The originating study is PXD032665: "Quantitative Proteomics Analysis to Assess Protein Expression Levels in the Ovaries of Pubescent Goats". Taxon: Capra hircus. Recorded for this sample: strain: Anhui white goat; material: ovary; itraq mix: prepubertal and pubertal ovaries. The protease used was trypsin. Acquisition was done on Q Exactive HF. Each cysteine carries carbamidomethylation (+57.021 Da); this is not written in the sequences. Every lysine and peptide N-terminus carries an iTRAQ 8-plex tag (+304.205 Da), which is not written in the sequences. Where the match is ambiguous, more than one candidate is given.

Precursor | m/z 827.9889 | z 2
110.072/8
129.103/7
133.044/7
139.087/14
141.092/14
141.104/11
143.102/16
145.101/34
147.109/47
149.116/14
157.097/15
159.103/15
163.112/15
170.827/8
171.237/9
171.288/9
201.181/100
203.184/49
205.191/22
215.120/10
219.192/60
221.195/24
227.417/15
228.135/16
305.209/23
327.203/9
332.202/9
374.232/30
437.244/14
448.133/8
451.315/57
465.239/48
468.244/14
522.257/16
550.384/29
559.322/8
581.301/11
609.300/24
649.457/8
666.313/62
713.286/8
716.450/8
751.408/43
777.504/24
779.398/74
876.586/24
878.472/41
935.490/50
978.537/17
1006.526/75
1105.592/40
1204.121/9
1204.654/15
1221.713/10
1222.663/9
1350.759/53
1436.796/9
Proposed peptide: CGSGIVGAVVK - almost certain, 99%
Modified residues: only the fixed ones | Error: -3.9 ppm | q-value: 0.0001 | Taxon: Capra hircus | Measured neutral mass: 1653.963 Da | Residues the ladder does not order: none
Peak identities:
110.072/8 unassigned
129.103/7 int(VG-CO)
133.044/7 Imm-C(cam)
139.087/14 unassigned
141.092/14 unassigned
141.104/11 unassigned
143.102/16 unassigned
145.101/34 unassigned
147.109/47 unassigned
149.116/14 unassigned
157.097/15 int(VG)
159.103/15 unassigned
163.112/15 unassigned
170.827/8 unassigned
171.237/9 unassigned
171.288/9 unassigned
201.181/100 unassigned
203.184/49 unassigned
205.191/22 unassigned
215.120/10 unassigned
219.192/60 unassigned
221.195/24 unassigned
227.417/15 unassigned
228.135/16 int(VGA)
305.209/23 cleaved tag
327.203/9 int(GIVG)
332.202/9 unassigned
374.232/30 unassigned
437.244/14 a1+
448.133/8 unassigned
451.315/57 y1+
465.239/48 b1+
468.244/14 unassigned
522.257/16 b2+
550.384/29 y2+
559.322/8 unassigned
581.301/11 a3+
609.300/24 b3+
649.457/8 y3+
666.313/62 b4+
713.286/8 unassigned
716.450/8 unassigned
751.408/43 a5+
777.504/24 y5+
779.398/74 b5+
876.586/24 y6+
878.472/41 b6+
935.490/50 b7+
978.537/17 unassigned
1006.526/75 b8+
1105.592/40 b9+
1204.121/9 unassigned
1204.654/15 b10+
1221.713/10 unassigned
1222.663/9 unassigned
1350.759/53 unassigned
1436.796/9 unassigned